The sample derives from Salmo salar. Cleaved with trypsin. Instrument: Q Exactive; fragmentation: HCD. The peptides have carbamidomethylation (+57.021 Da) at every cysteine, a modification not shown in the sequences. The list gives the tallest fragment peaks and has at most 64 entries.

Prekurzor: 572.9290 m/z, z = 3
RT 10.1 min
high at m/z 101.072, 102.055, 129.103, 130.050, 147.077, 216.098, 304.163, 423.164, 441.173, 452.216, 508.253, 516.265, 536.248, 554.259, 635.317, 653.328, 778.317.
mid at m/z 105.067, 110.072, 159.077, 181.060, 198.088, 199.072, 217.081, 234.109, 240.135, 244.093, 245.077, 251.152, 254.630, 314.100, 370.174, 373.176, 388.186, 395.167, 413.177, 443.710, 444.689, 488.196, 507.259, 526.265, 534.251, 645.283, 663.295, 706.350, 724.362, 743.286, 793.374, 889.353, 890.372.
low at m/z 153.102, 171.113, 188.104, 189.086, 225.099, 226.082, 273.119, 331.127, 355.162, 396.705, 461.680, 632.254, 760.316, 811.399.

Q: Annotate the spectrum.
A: 130.050 is y1-NH3 | 147.077 is y1 | 635.317 is b6-H2O | 536.248 is b5-H2O | 423.164 is b4-H2O | 778.317 is y7 | 554.259 is b5 | 653.328 is b6 | 101.072 is imm. Q | 441.173 is b4 | 216.098 is y2-H2O | 102.055 is a1 | 724.362 is b7 | 534.251 is y5 | 663.295 is y6 | 199.072 is b2-H2O | 706.350 is b7-H2O | 110.072 is imm. H | 889.353 is y8-NH3 | 526.265 is a5 | 444.689 is y8-H2O²⁺ | 645.283 is y6-H2O | 234.109 is y2 | 159.077 is int AS | 388.186 is int KDGS | 217.081 is b2 | 244.093 is int QD | 245.077 is int DE | 793.374 is b8-H2O | 373.176 is int DEK | 251.152 is int HI | 488.196 is int DEKD | 413.177 is a4 | 355.162 is int DEK-H2O | 225.099 is int SH | 189.086 is a2 | 331.127 is int SQD | 171.113 is int VA | 273.119 is y3-H2O | 811.399 is b8 | 760.316 is y7-H2O

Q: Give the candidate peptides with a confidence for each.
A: ESSHIVASQDEKDGSQ (99%)

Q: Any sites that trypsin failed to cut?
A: Yes; the enzyme missed 1, after K12.

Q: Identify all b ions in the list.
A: b2, b4, b5, b6, b7 and b8.

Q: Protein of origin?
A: Saxitoxin and tetrodotoxin-binding protein 2 (LOC106604696, A0A1S3RTD1), residues 188 to 203.

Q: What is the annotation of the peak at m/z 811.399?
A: m/z 811.399 is b8: the first 8 residues (ESSHIVAS), charge 1+.